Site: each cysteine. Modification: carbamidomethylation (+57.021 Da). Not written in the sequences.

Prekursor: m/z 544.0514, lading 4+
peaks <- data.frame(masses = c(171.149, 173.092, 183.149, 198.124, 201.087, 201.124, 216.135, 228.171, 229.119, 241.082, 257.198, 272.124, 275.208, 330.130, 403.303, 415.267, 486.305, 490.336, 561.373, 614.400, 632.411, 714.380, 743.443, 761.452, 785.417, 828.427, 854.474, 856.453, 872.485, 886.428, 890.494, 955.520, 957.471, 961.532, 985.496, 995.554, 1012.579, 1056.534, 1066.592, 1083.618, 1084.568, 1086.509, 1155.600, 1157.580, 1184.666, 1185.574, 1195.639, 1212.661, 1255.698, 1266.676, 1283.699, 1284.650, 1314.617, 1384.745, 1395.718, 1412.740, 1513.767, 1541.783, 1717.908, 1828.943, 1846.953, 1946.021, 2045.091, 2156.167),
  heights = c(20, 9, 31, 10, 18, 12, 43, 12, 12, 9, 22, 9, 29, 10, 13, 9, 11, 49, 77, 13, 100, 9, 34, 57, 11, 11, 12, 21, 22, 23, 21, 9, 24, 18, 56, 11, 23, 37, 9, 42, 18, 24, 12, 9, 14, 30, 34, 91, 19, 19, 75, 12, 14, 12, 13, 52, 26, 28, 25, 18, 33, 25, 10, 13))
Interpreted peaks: {"632.411": "y6", "1212.661": "b11", "561.373": "y5", "1283.699": "b12", "761.452": "y7", "1412.740": "b13", "490.336": "y4", "216.135": "internal SK", "1083.618": "b10", "743.443": "y7-H2O", "1195.639": "b11-NH3", "1846.953": "y17", "275.208": "y2", "1541.783": "b14", "1946.021": "y18", "1717.908": "y16", "1012.579": "b9", "257.198": "y2-H2O", "872.485": "y8-H2O", "890.494": "y8", "1255.698": "a12", "1266.676": "b12-NH3", "201.087": "internal AE", "961.532": "y9", "1828.943": "y17-H2O", "1184.666": "a11", "403.303": "y3", "1395.718": "b13-NH3", "614.400": "y6-H2O", "201.124": "internal VE-CO", "228.171": "b2", "229.119": "internal VE", "1384.745": "a13", "995.554": "b9-NH3", "198.124": "internal SK-H2O", "330.130": "internal EAE", "2045.091": "y19", "173.092": "internal AE-CO", "415.267": "internal ASKK", "1066.592": "b10-NH3", "272.124": "internal AAE"}
Sequences that fit:
1. KVVETERVAAEAEEAASKKK (99%)
PTMs: none
Calculated monoisotopic mass: 2172.1750 Da
Explained intensity: 72%
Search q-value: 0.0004
Organism: Caenorhabditis elegans
Measured neutral mass: 2172.176 Da

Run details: The sample was sourced from Caenorhabditis elegans. Recorded for this sample: strain: syp-4::ha(ie29); gfp::cosa-1(meIs8); genotype: HA-tagged SYP-4, GFP-tagged COSA-1; material: meiotic nuclei from germline; time: young adult (48 hours after L1); medium: peptone-enriched nematode growth medium with E. coli OP50; treatment: bait: anti-HA antibody (SYP-4::HA); extract: anti-HA immunoprecipitation, in-gel digestion. Protease: chymotrypsin.